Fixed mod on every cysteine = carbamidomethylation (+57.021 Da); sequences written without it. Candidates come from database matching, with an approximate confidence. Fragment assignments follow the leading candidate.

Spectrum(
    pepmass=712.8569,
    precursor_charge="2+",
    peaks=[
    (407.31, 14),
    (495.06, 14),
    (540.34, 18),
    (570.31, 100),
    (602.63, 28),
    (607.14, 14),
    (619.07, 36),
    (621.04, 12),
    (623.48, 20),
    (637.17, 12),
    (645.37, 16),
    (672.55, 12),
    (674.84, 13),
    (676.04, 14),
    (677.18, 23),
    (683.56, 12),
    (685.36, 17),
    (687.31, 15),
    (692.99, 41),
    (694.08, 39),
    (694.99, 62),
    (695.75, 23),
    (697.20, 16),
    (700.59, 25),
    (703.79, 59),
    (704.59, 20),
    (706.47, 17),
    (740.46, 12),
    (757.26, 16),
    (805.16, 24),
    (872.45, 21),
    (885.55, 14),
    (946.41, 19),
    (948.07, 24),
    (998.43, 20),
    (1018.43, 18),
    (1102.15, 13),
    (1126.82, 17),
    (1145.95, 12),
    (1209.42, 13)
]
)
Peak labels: 407.31 [y3+], 540.34 [b6+], 570.31 [y4+], 685.36 [y5+], 703.79 [precursor-H2O++], 740.46 [b8+], 885.55 [y7+], 998.43 [y8+], 1018.43 [b10+]
Putative peptide: AGGLQLEADYPYK
Estimated probability: 0.99
Modified residues: none | Mass error: +0.6 ppm | Bonds covered: 5 of 12 | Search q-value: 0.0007 | From protein: Uncharacterized protein (KP509_05G067800, A0A8T2UUB8) | Species: Ceratopteris richardii | Residues the ladder does not order: A1-Q5, E7-A8, P11-K13

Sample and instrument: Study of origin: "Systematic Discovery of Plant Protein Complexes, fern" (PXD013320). Species sampled: Ceratopteris richardii. Frozen fronds powdered, extracted in Tris/NaCl/NP40 buffer, fractionated by SEC (BioSep SEC-s4000), SP3 bead digestion with trypsin, C18 desalting, Orbitrap Fusion data-dependent CID, 75 min gradient. Experimental condition: run type: fraction series; material: frond extract; extract: native extract, size exclusion chromatography. Enzymatic digestion was performed using trypsin. The experiment used Orbitrap Fusion as its mass spectrometer. Expect fragment mass errors of up to 0.5 m/z.